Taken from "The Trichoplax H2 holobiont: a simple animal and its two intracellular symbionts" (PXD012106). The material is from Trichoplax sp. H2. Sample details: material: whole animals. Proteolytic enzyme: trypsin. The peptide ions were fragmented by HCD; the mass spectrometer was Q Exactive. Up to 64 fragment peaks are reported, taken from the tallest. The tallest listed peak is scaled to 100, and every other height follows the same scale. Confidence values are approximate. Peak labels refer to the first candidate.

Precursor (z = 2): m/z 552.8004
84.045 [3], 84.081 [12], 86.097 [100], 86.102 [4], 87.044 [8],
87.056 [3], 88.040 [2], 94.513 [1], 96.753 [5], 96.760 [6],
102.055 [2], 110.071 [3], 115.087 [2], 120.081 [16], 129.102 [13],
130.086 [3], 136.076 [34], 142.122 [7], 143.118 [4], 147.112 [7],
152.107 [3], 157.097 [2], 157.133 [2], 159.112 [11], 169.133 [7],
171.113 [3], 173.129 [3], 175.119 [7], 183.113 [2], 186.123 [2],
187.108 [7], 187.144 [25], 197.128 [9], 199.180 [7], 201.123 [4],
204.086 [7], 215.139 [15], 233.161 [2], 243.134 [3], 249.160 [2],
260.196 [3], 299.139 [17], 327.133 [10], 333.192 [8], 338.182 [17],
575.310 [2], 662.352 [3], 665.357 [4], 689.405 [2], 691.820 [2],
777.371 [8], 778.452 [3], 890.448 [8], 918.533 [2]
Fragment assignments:
* 86.097 = Imm-L/I
* 187.144 = a2
* 215.139 = b2
* 129.102 = y1-18
* 84.081 = Imm-K-17
* 197.128 = b2-18
* 777.371 = y6
* 890.448 = y7
* 333.192 = y2
* 147.112 = y1
* 201.123 = internal SL
* 243.134 = internal LE
* 662.352 = y5
* 130.086 = y1-17
* 173.129 = internal SL-28
* 84.045 = Imm-E-18
* 183.113 = internal SL-18
* 88.040 = Imm-D
* 102.055 = Imm-E
* 575.310 = y4
What it could be:
#1 LTIDSLEWK	99%
Formula: C51H81N11O16 | Precursor error: -0.0 ppm | Intensity explained: 52% | Protein: Phosducin domain-containing protein (TRIADDRAFT_61162, B3SA77)